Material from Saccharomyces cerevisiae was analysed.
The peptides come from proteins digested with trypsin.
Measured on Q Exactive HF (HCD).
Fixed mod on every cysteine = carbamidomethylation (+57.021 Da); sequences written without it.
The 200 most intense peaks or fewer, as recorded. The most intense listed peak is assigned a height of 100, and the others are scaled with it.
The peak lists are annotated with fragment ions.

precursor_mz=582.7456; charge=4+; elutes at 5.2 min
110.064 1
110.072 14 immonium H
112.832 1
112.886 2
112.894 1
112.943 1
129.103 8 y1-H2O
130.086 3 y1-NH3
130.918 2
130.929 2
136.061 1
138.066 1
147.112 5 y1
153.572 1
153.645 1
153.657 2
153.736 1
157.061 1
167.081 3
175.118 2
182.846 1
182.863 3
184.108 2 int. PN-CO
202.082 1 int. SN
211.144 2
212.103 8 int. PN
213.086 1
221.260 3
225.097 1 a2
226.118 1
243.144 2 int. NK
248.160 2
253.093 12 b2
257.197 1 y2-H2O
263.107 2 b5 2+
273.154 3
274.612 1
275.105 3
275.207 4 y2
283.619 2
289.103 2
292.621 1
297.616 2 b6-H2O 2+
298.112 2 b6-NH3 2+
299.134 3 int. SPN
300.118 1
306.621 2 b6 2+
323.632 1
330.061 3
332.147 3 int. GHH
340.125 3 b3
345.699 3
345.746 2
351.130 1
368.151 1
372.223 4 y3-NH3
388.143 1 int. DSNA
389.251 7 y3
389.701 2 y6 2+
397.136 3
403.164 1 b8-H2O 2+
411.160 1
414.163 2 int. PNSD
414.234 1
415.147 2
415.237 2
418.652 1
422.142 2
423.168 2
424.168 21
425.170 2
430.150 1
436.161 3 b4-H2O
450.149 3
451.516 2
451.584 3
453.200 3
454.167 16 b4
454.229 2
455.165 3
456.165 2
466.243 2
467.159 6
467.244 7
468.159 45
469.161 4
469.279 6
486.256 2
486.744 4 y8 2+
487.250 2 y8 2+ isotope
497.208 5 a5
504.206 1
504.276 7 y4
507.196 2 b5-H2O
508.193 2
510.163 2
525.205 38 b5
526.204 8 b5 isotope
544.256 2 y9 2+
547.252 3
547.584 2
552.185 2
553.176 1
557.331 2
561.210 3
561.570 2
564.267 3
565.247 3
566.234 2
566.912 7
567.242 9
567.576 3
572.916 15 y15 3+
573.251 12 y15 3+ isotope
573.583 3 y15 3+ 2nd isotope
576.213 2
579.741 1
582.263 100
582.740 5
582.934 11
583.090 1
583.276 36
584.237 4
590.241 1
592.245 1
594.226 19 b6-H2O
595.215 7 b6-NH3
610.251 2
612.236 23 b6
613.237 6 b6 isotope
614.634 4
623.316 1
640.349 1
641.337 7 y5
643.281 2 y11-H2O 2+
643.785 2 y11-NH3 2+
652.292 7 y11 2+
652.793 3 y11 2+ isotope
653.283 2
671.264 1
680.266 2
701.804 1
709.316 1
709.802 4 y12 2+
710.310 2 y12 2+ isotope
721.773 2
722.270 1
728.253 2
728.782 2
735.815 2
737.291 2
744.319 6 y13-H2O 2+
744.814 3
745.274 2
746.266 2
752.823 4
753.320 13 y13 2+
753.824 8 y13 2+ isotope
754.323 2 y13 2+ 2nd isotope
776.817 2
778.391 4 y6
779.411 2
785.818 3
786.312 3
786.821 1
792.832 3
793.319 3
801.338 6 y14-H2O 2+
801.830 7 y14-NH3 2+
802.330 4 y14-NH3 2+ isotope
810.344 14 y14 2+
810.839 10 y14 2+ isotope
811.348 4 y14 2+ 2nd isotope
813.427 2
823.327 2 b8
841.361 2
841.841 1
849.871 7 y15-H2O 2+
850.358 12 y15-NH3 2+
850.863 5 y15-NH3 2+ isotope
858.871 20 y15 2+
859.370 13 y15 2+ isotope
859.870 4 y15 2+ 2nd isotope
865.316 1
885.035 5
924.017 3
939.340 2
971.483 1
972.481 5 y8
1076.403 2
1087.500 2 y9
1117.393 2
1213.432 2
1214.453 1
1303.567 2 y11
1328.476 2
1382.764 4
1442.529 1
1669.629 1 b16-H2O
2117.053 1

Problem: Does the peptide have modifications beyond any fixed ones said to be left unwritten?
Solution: Yes, this peptide carries deamidation on N18.

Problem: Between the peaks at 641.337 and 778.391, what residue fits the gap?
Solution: The step is 137.054; histidine (H) has residue mass 137.059 and matches it.

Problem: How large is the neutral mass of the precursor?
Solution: The m/z less the proton mass (1.00728), all multiplied by 4, is 2326.953 Da.

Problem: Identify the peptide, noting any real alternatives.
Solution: HDSNASPNSDSEDGHHHN[+0.9840]NKK
Match probability: 0.95